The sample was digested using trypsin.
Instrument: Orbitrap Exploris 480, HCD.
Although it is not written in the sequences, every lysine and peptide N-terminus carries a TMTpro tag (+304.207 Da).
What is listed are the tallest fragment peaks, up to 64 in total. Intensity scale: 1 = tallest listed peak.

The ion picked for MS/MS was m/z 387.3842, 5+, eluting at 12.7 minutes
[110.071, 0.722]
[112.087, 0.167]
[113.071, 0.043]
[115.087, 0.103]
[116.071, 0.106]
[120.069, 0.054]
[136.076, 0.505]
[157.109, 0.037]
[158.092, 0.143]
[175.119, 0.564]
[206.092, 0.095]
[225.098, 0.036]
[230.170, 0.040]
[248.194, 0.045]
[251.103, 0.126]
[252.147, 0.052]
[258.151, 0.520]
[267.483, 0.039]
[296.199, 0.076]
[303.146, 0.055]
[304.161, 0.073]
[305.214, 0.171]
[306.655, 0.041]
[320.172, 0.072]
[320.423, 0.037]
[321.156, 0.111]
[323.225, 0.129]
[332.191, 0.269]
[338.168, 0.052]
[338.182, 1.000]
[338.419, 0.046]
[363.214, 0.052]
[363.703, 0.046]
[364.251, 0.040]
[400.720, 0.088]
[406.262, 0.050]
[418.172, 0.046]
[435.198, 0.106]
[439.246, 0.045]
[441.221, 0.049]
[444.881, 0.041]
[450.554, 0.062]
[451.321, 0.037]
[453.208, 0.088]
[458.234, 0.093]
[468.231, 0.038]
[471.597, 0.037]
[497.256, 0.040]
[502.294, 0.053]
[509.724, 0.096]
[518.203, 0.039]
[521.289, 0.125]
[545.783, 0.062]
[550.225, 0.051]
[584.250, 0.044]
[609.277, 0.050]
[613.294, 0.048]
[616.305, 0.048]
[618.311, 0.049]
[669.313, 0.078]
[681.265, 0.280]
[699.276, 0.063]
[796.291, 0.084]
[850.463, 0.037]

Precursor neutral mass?
Using (m/z − 1.00728) × 5, the mass is 1931.885 Da.

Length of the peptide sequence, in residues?
12 residues in total.

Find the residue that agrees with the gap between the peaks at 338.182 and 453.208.
The difference is 115.026, which corresponds to aspartate (D), residue mass 115.027.

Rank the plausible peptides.
  SRDHDYRDMDYR (99%)

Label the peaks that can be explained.
ion	m/z
imm H	110.07
imm R-NH3	112.09
imm Y	136.08
y1-H2O	157.11
y1-NH3	158.09
y1	175.12
b4+++	267.48
whole tag	305.21
y2-H2O	320.17
y2-NH3	321.16
b3++	332.19
y2	338.18
a1	364.25
b4++	400.72
y3-H2O	435.20
b8+++	450.55
y3	453.21
b5++	458.23
y7++	509.72
internal RDMD	518.20
internal DYRD	550.23
y4	584.25
y5-H2O	681.27
y5	699.28

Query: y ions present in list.
y1, y2, y3, y4, y5 and y7.

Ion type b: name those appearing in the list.
b3, b4, b5 and b8.